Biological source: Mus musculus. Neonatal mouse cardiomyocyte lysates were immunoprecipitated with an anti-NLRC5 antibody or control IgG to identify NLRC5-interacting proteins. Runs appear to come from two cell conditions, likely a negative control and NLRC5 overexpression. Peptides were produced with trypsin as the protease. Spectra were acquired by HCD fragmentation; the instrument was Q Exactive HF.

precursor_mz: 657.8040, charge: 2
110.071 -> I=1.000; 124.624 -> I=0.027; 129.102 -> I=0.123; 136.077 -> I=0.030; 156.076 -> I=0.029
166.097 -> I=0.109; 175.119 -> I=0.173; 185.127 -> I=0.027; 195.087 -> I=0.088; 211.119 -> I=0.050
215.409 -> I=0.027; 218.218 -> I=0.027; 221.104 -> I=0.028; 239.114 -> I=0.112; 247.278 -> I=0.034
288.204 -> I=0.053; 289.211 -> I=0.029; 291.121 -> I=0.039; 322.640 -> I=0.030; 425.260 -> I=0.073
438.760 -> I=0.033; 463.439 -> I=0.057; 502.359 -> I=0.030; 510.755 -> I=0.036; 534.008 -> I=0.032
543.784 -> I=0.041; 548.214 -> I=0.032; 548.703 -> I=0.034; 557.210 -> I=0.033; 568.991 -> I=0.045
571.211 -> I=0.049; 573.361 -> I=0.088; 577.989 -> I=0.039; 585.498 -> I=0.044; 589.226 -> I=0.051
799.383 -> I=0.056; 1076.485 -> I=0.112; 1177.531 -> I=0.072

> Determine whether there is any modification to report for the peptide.
None.

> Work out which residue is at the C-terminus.
R, that is, arginine.

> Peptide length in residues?
10 residues in total.

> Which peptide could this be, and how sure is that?
HTNYNMEHIR (confident, 99%)

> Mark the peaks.
175.119 -> y1 | 288.204 -> y2 | 425.260 -> y3 | 799.383 -> y6 | 1076.485 -> y8 | 1177.531 -> y9 | 239.114 -> b2 | 221.104 -> b2-H2O | 211.119 -> a2 | 110.071 -> immonium H | 136.077 -> immonium Y